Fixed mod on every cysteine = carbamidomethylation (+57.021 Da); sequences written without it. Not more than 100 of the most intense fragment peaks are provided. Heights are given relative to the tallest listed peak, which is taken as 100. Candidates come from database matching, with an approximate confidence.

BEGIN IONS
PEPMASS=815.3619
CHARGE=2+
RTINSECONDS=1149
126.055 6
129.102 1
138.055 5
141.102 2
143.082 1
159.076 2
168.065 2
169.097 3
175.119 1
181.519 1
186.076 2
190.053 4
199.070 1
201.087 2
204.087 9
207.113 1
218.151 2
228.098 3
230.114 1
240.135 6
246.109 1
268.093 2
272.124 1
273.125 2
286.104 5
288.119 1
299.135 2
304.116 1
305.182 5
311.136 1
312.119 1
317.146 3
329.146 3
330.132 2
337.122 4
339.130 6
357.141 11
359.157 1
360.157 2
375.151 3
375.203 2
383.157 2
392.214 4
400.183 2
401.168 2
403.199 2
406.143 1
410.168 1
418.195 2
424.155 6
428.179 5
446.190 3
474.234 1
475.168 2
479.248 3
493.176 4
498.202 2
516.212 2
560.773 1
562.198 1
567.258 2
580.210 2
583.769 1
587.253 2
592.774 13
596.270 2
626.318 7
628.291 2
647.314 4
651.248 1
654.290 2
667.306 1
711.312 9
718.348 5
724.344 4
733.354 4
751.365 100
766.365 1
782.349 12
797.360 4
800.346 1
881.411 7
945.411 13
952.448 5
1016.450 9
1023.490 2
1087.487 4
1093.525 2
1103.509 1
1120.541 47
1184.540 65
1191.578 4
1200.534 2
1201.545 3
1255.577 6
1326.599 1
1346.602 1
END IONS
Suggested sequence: ESSAAPAAYAGSGM[+15.9949]STR
Estimated confidence: confident, 99%
Molecular formula: C65H104N20O27S
Matched intensity: 52%
Bonds covered: 11 of 16
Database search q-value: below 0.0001
From protein: SANT domain-containing protein (TGME49_237520, S8GDT4)
Location: 598-614
Observed mass: 1628.709 Da
Peak labels: 175.119 = y1; 567.258 = y5; 654.290 = y6; 711.312 = y7; 782.349 = y8; 945.411 = y9; 1016.450 = y10; 1087.487 = y11; 1184.540 = y12; 592.774 = y12++; 1255.577 = y13; 628.291 = y13++; 304.116 = b3; 375.151 = b4; 446.190 = b5; 647.314 = y7-CH4SO; 718.348 = y8-CH4SO; 881.411 = y9-CH4SO; 952.448 = y10-CH4SO; 1023.490 = y11-CH4SO; 1120.541 = y12-CH4SO; 560.773 = y12-CH4SO++; 583.769 = y12-H2O++; 1191.578 = y13-CH4SO; 199.070 = b2-H2O; 286.104 = b3-H2O; 357.141 = b4-H2O; 428.179 = b5-H2O; 596.270 = b7-H2O; 667.306 = b8-H2O; 418.195 = a5; 228.098 = SSA-H2O internal; 230.114 = SAA internal; 240.135 = AAP internal; 246.109 = SSA internal; 317.146 = SSAA internal; 403.199 = PAAY internal; 474.234 = PAAYA internal

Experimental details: Species of origin: Toxoplasma gondii ME49. The sample: strain: ME49; extract: in-gel tryptic digest. The proteins were cleaved with trypsin. Instrument: Orbitrap Eclipse.